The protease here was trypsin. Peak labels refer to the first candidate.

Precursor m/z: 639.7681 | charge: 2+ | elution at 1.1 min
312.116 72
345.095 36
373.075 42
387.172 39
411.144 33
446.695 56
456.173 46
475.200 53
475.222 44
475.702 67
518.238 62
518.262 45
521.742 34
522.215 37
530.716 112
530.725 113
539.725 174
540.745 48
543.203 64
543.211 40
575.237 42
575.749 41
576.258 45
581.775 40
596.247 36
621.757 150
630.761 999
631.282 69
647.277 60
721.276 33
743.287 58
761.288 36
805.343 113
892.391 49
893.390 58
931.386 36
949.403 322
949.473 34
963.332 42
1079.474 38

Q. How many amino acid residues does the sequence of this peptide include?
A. Residues: 11.

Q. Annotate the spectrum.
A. 518.24 -> y3 +Y[Phospho]KK, 647.28 -> y4 +E, 805.34 -> y6 +SA, 892.39 -> y7 +S, 446.70 -> y7 2+, 949.40 -> y8 +G, 475.20 -> y8 2+, 539.73 -> y9 2+ +E, 575.24 -> y10 2+ +A, 761.29 -> b8, 931.39 -> y8-H2O, 530.73 -> y9-H2O 2+, 312.12 -> b3-H2O, 456.17 -> b5-H2O, 543.20 -> b6-H2O, 743.29 -> b8-H2O, 630.76 -> parent-H2O 2+, 373.08 -> EY[Phospho] internal

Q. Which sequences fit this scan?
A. EAEGSSAEY[Phospho]KK (99%)

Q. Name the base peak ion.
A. m/z 630.761 is due to parent-H2O 2+, that is, the whole peptide after loss of water.

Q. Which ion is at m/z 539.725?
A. That's y9 2+ at m/z 539.725, in other words the last 9 residues (EGSSAEYKK), charge 2+.

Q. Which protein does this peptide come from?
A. Nuclear autoantigenic sperm protein (NASP, P49321), residues 627 to 637.